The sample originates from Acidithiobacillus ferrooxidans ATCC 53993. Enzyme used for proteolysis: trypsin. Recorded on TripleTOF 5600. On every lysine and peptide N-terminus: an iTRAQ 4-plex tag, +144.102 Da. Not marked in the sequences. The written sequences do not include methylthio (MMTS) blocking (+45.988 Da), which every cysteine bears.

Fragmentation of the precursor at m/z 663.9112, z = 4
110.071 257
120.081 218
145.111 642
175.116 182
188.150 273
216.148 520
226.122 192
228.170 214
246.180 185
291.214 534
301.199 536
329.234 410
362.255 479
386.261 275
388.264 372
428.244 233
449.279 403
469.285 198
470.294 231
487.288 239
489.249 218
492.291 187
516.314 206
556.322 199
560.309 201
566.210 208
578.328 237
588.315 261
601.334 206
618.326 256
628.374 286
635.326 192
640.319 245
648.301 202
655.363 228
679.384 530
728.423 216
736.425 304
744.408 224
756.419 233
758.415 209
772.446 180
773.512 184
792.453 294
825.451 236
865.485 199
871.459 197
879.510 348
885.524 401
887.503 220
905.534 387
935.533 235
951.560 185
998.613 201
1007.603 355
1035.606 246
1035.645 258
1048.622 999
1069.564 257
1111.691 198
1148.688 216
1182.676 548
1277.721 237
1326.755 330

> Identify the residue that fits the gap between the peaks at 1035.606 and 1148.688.
Measured gap 113.082 versus residue mass 113.084: a match to leucine or isoleucine (L/I).

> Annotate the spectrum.
188.15 (a1), 216.15 (b1), 291.21 (y1), 329.23 (b2), 362.26 (y2), 449.28 (y3), 492.29 (b3), 560.31 (y4-H2O), 578.33 (y4), 679.38 (y5), 758.42 (int PKTESA), 879.51 (b5), 951.56 (y6), 1007.60 (a7), 1035.61 (b7), 1048.62 (y7), 1148.69 (b8), 1277.72 (b9)

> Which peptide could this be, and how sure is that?
1. AIYKDGVLELTLPKTESAK, high, 90%

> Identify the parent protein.
Hsp20/alpha crystallin family protein (DN052_07935, A0A2W1KFQ7), residues 123 to 141.